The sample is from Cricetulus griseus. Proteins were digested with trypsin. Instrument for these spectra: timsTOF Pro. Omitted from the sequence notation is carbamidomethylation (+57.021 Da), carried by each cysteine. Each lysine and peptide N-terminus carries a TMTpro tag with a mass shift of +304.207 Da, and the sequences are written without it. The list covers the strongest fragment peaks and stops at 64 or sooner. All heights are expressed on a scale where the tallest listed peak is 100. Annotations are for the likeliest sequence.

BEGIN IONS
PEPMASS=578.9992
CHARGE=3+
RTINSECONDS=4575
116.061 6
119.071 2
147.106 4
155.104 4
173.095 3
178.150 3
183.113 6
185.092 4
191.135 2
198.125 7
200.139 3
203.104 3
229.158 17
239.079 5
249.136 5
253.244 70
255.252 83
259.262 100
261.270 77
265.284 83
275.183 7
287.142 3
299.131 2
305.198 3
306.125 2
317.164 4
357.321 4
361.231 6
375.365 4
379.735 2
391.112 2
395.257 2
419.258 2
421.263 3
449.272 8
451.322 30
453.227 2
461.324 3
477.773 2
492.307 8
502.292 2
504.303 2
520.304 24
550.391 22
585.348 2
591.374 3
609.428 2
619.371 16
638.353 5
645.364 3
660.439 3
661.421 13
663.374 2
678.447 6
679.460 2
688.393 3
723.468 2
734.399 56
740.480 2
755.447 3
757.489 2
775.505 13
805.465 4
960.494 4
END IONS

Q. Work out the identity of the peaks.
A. y1 451.322, y2 550.391, y3 678.447, y4 775.505, b2 449.272, b3 520.304, b4 619.371, b5 734.399, b7 960.494, y3-18 660.439, y3-17 661.421, y4-18 757.489, y4-17^2 379.735, b3-18 502.292, a3 492.307

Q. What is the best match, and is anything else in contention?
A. GSAVDPEPQVK (prob. 99%)

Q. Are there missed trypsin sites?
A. No missed sites.

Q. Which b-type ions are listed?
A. b2, b3, b4, b5 and b7.

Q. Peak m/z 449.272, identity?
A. That peak, m/z 449.272, is b2: the first 2 residues (GS), charge 1+.